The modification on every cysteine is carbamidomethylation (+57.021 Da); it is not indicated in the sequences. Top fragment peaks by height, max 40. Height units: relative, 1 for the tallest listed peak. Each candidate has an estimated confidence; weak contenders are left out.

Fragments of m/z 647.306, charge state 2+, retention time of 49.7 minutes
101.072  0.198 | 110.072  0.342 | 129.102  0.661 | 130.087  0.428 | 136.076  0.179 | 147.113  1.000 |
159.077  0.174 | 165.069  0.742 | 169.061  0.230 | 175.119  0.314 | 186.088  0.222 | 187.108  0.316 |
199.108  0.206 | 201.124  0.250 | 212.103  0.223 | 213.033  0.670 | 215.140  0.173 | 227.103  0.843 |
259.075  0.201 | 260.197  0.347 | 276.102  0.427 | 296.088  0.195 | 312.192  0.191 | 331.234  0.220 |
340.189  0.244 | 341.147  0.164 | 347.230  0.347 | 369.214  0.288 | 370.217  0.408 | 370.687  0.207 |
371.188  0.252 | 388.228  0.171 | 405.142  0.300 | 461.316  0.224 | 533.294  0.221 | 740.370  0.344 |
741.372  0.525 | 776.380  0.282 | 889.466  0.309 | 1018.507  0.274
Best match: M(ox)QELNESDALK
Estimated confidence: firm
Bond coverage: 7 of 10 | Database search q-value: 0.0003 | Species: Caenorhabditis elegans | Order not shown by the fragments: M1-Q2, N5-E6, S7-D8
Ion assignments: imm. Q at 101.072, y1-H2O at 129.102, y1-NH3 at 130.087, y1 at 147.113, b2-CH4SO at 212.103, b2-NH3 at 259.075, y2 at 260.197, b2 at 276.102, y3 at 331.234, b3-CH4SO at 341.147, b3 at 405.142, y5 at 533.294, y7 at 776.380, y8 at 889.466, y9 at 1018.507

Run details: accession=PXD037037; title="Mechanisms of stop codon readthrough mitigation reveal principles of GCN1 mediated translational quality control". Organisms in this study: Caenorhabditis elegans and Homo sapiens. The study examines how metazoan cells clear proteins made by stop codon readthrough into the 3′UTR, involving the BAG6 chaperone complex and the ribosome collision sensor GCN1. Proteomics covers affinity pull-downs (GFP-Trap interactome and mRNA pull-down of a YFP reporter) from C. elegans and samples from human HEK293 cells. Digestion enzyme: trypsin. MS2 spectra: HCD, acquired on Q Exactive HF.